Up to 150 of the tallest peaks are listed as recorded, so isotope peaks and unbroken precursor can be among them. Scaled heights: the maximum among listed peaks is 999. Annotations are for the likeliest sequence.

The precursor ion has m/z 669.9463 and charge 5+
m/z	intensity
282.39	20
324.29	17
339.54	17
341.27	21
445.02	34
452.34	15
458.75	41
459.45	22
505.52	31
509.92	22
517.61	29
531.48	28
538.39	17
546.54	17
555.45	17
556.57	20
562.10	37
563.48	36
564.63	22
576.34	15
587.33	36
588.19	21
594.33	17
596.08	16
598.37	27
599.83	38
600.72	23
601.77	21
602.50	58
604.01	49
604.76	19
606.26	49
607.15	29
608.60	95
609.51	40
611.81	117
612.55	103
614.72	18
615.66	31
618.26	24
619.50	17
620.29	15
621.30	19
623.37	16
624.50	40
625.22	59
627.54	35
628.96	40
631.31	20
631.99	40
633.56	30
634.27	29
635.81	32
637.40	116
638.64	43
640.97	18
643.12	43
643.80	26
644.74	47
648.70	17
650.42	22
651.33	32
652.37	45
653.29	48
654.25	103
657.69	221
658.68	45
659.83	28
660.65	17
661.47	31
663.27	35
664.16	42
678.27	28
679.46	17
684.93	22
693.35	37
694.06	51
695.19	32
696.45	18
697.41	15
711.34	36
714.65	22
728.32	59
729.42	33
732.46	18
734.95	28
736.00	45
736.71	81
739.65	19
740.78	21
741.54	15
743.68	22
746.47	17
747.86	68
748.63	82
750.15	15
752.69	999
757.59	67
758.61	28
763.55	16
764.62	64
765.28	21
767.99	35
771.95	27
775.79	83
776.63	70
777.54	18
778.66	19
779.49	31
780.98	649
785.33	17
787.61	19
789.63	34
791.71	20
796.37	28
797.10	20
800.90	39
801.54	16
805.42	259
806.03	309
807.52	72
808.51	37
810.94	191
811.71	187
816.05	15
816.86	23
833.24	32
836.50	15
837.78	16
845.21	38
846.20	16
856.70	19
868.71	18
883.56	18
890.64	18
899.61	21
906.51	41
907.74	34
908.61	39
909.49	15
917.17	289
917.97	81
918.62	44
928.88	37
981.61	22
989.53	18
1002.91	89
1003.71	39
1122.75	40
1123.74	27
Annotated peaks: 807.52 (y6) | 906.51 (y7) | 775.79 (y13²⁺) | 917.17 (y16²⁺) | 611.81 (y16³⁺) | 810.94 (y21³⁺) | 1002.91 (y26³⁺) | 341.27 (b3) | 779.49 (b7) | 806.03 (b14²⁺) | 752.69 (b20³⁺) | 748.63 (b13-H2O²⁺) | 808.51 (y6 isotope)
Likeliest peptide: KVLPGM(+15.99)HHPIQMKPADSEKNNAVEDRKLF
Estimated confidence: probable, 85%
Runners-up: KVLPGMHHPIQM(+15.99)KPADSEKNNAVEDRKLF - outside chance, 10%
Modified residues: oxidation on M6
Precursor mass error: -5.1 ppm
Bonds covered: 9 of 28
Protein match: CUGBP Elav-like family member 1 (CELF1, Q92879)
Protein positions: 83-111
Taxon: Homo sapiens
Observed mass: 3344.695 Da
Peptide ends: one end was not made by the enzyme
Order not fixed by the main ion series: K1-L3, P4-H7, P9-K13, A15-D16, S17-N20, N21-A22, E24-F29

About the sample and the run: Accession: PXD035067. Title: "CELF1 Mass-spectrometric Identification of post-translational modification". The origin of the sample is Homo sapiens. The study asks how phosphorylation controls the stability of the RNA-binding protein CELF1 during epithelial-to-mesenchymal transition of breast epithelial cells. GFP-tagged CELF1 was expressed in MCF-10A cells treated with TGF-beta and the proteasome inhibitor MG-132, pulled down with GFP-trap, gel-purified and digested separately with trypsin or chymotrypsin to map post-translational modification sites. Conditions of this sample: strain: MCF-10A; material: cells, GFP-CELF1 immunoprecipitate gel band; genotype: overexpression of GFP-tagged wild-type CELF1; extract: chymotrypsin digest. Proteins were digested with chymotrypsin. Peptides were fragmented with CID and the spectra were recorded on Orbitrap Fusion Lumos. Fragment masses are of low resolution, good to about 0.5 m/z.